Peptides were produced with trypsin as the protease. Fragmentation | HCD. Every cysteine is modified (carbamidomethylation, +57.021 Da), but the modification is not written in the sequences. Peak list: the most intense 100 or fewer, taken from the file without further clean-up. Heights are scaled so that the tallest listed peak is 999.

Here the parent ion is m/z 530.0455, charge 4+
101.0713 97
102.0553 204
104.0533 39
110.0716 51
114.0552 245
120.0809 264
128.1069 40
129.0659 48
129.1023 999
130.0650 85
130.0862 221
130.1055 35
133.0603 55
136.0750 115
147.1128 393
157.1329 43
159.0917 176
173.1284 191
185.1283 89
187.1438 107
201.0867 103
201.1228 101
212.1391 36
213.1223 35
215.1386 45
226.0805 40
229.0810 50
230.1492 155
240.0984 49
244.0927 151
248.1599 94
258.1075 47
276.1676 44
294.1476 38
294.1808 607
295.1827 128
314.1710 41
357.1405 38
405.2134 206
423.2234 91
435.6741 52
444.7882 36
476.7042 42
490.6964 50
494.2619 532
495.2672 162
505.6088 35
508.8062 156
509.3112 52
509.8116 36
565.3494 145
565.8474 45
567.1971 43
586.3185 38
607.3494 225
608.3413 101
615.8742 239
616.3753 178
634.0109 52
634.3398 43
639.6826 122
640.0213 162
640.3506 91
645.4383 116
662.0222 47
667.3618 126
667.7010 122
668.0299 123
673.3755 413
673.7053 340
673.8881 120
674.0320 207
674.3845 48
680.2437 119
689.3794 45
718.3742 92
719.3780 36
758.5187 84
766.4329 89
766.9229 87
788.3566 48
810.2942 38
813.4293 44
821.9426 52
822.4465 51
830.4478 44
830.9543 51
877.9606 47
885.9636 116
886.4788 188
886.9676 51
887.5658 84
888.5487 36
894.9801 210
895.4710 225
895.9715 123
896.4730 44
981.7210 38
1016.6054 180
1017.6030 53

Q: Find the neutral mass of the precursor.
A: Evaluating 4 × (m/z − 1.00728) gives 2116.153 Da.

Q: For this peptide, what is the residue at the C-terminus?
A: Lysine (K)

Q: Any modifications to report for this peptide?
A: None to report.

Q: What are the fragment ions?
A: 147.1128 [y1]; 248.1599 [y2]; 645.4383 [y5]; 758.5187 [y6]; 887.5658 [y7]; 1016.6054 [y8]; 508.8062 [y8(2+)]; 565.3494 [y9(2+)]; 615.8742 [y10(2+)]; 766.4329 [y12(2+)]; 830.4478 [y13(2+)]; 894.9801 [y14(2+)]; 639.6826 [y15(3+)]; 201.1228 [b2]; 586.3185 [b5]; 129.1023 [y1-18]; 130.0862 [y1-17]; 230.1492 [y2-18]; 821.9426 [y13-17(2+)]; 885.9636 [y14-18(2+)]; 173.1284 [a2]; 101.0713 [immonium Q]; 102.0553 [immonium E]; 159.0917 [immonium W]; 130.1055 [y1-18 isotope]; 509.3112 [y8(2+) isotope]; 509.8116 [y8(2+) 2nd isotope]; 565.8474 [y9(2+) isotope]; 616.3753 [y10(2+) isotope]; 640.0213 [y15(3+) isotope]; 640.3506 [y15(3+) 2nd isotope]; 822.4465 [y13-17(2+) isotope]; 830.9543 [y13(2+) isotope]; 1017.6030 [y8 isotope]

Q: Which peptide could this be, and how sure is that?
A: VTKEQWDTIEELIRKTK
How sure: very high, 99%
Competing matches: none close

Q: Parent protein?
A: 2,4-dienoyl-CoA reductase [(3E)-enoyl-CoA-producing], mitochondrial (DECR1, Q16698), residues 317 to 333.

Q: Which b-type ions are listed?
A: b2 and b5.

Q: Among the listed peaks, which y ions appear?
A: y1, y2, y5, y6, y7, y8, y9, y10, y12, y13, y14 and y15.